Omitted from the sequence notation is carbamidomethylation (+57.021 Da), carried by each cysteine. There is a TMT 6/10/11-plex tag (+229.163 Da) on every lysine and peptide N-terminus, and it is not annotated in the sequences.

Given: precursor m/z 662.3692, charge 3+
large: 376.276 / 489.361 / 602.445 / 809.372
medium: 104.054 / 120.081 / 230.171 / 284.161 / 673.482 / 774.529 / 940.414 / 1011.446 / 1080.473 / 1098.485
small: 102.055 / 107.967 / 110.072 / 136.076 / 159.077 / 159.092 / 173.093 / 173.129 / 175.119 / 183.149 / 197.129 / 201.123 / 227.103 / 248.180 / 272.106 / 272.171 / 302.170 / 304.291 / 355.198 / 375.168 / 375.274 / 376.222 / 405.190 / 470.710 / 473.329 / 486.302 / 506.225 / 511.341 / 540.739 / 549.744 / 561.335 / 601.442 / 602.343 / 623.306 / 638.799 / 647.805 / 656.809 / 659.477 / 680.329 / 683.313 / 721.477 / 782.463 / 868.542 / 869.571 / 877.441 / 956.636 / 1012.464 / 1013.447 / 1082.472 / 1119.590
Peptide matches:
1. MFDGEMASLTAILK | high, 99%
Calculated mass: 1984.0779 Da
Mass error: +4.0 ppm
Bonds covered: 11 of 13
Species: Rattus norvegicus
Precursor neutral mass: 1984.086 Da
Residues whose order the peaks leave open: M1-D3
Fragment matches: 376.276 (y_1), 489.361 (y_2), 602.445 (y_3), 673.482 (y_4), 774.529 (y_5), 623.306 (b_3), 680.329 (b_4), 809.372 (b_5), 940.414 (b_6), 1011.446 (b_7), 1098.485 (b_8), 956.636 (y_7-H2O), 1080.473 (b_8-H2O), 159.077 (int(AS)), 173.093 (int(TA)), 173.129 (int(SL-CO)), 201.123 (int(SL)), 284.161 (int(SLT-H2O)), 302.170 (int(SLT)), 102.055 (imm E), 104.054 (imm M), 120.081 (imm F), 230.171 (whole tag)

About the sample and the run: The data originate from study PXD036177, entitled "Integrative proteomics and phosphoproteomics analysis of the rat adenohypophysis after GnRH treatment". Species sampled: Rattus norvegicus. The sample: material: adenohypophysis; multiplexed conditions: negative control and GnRH (gonadorelin) treated. Proteins were digested with trypsin. The instrument in this experiment was Q Exactive HF; ions were fragmented by HCD.